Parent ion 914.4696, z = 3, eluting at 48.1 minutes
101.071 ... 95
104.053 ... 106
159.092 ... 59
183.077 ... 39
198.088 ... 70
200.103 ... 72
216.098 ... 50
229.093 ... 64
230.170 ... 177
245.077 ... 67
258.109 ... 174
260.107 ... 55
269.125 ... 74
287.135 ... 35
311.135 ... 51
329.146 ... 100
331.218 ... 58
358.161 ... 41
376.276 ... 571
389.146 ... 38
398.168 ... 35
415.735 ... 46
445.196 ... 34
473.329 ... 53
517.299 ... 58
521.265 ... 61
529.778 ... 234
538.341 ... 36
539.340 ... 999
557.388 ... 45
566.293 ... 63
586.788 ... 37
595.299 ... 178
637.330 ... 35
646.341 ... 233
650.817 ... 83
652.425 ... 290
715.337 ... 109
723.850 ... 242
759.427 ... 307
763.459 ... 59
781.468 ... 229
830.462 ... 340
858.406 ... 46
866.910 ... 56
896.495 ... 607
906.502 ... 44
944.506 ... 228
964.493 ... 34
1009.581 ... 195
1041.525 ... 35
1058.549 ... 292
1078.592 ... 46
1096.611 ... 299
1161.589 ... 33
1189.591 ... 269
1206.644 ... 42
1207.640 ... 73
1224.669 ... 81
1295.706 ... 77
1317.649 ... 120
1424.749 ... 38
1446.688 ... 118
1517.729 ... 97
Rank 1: [+229.1629]-TWELANNMQEAQSIDEIYK[+229.1629] (near certain, 99%)
Formula: C115[13C]8H191N27[15N]2O39S | Theoretical neutral mass: 2740.3784 Da | Share of listed intensity explained: 82% | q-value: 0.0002 | Protein: COP9 signalosome complex subunit 5 (Cops5, F7EUU4) | Position in protein: 67-85 | Precursor neutral mass: 2740.387 Da
Explained peaks:
101.071 imm(Q)
104.053 imm(M)
159.092 imm(W)
198.088 int. QS-18
200.103 int. AQ
216.098 int. QS
229.093 int. NN
230.170 intact tag
245.077 int. DE
258.109 int. QE
260.107 int. MQ
269.125 int. AQS-18
287.135 int. AQS
311.135 int. QEA-18
329.146 int. QEA
331.218 b1
358.161 int. IDE
376.276 y1
389.146 int. MQE
445.196 int. SIDE
517.299 b2
539.340 y2
646.341 b3
652.425 y3
759.427 b4
763.459 y4-18
781.468 y4
830.462 b5
896.495 y5
944.506 b6
1009.581 y6
1041.525 b7-17
1058.549 b7
1078.592 y7-18
1096.611 y7
1161.589 a8
1189.591 b8
1207.640 y8-17
1224.669 y8
1295.706 y9
1317.649 b9
1424.749 y10
1446.688 b10
1517.729 b11

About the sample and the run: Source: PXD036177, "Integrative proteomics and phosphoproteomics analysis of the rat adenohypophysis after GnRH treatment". Organism: Rattus norvegicus. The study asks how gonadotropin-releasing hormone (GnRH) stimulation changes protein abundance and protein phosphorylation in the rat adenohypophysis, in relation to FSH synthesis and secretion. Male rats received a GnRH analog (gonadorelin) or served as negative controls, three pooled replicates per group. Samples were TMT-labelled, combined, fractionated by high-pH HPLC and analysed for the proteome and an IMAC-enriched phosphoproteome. Experimental condition: material: adenohypophysis; multiplexed conditions: negative control and GnRH (gonadorelin) treated. Enzyme used for proteolysis: trypsin. Mass spectrometer Q Exactive HF, fragmentation HCD.